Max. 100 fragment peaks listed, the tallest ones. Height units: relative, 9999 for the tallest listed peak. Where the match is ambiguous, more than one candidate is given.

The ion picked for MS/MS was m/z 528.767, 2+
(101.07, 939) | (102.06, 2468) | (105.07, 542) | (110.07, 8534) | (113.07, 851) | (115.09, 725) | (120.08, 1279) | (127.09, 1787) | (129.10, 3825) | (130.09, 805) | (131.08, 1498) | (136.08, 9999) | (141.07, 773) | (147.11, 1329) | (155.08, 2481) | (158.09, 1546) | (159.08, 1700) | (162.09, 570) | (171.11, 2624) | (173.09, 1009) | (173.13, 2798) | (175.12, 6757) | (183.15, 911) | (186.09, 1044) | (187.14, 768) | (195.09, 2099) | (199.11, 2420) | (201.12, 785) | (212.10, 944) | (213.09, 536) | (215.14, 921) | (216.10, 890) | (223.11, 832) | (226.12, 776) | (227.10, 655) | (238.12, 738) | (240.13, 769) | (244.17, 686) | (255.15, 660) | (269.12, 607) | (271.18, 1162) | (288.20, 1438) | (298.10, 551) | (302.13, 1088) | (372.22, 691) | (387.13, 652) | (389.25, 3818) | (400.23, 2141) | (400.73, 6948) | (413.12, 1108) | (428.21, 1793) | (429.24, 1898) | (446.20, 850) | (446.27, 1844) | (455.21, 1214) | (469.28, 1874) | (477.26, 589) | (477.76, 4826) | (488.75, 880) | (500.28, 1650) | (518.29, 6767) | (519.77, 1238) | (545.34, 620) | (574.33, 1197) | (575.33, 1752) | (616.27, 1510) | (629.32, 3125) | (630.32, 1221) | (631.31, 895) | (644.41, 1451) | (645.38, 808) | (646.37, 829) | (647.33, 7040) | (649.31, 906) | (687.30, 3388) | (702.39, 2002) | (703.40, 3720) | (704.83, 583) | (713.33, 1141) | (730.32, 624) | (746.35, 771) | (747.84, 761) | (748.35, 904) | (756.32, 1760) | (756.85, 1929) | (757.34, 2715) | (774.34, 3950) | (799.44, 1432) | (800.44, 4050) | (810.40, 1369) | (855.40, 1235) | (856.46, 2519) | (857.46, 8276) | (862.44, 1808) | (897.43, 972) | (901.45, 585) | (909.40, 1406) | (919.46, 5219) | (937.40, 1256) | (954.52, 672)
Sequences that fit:
#1 HGCDVVIASR, probability 0.99
Modified residues: none
Bond coverage: 7 of 9
Protein: Peroxisomal 2,4-dienoyl-CoA reductase [(3E)-enoyl-CoA-producing] (DPMN_023624, A0A9D4LMM0)
Observed mass: 1055.519 Da
Order taken from the database: I7-S9
Fragment annotation: 110.07 is H immonium, 158.09 is y1-NH3, 175.12 is y1, 195.09 is b2, 298.10 is b3, 413.12 is b4, 429.24 is y4-NH3, 446.27 is y4, 519.77 is prec-H2O^2, 545.34 is y5, 644.41 is y6, 862.44 is y8, 901.45 is y9-H2O, 919.46 is y9

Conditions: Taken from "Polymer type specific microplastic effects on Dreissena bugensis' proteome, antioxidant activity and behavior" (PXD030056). The sample originates from Dreissena rostriformis bugensis. Conditions of this sample: material: digestive gland. Proteolysis: trypsin. Which instrument? Q Exactive HF-X.